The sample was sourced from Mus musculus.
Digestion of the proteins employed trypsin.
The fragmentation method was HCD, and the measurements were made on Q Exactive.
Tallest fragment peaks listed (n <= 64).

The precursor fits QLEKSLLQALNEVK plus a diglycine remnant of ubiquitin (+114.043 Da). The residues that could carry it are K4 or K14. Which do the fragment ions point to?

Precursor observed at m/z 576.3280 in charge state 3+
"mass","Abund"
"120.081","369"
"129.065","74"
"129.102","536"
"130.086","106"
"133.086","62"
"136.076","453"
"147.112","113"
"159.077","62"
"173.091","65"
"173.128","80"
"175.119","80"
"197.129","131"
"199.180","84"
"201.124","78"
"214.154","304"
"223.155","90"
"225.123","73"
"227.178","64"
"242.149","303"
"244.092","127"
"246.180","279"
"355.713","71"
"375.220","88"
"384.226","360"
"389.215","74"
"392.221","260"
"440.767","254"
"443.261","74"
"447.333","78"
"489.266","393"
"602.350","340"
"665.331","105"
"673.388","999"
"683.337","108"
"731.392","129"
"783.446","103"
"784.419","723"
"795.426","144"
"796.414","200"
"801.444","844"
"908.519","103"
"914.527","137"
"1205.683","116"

The site turns out to be K4: QLEK(gg)SLLQALNEVK. The ion evidence from y5 at 602.350, y6 at 673.388 and y7 at 801.444 matches a modified K4 and not a modification on K14.

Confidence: confident, 99%
Annotation: 673.388 (y6) | 801.444 (y7) | 784.419 (y7-NH3) | 129.102 (y1-H2O) | 489.266 (y4) | 602.350 (y5) | 214.154 (a2) | 242.149 (b2) | 246.180 (y2) | 392.221 (y7-H2O++) | 796.414 (b6-NH3) | 795.426 (b6-H2O) | 914.527 (y8) | 244.092 (internal-NE) | 147.112 (y1) | 683.337 (b5-NH3) | 130.086 (y1-NH3) | 908.519 (b7-H2O) | 375.220 (y3) | 173.128 (internal-SL-CO) | 201.124 (internal-SL) | 443.261 (internal-K(gg)SL) | 225.123 (b2-NH3)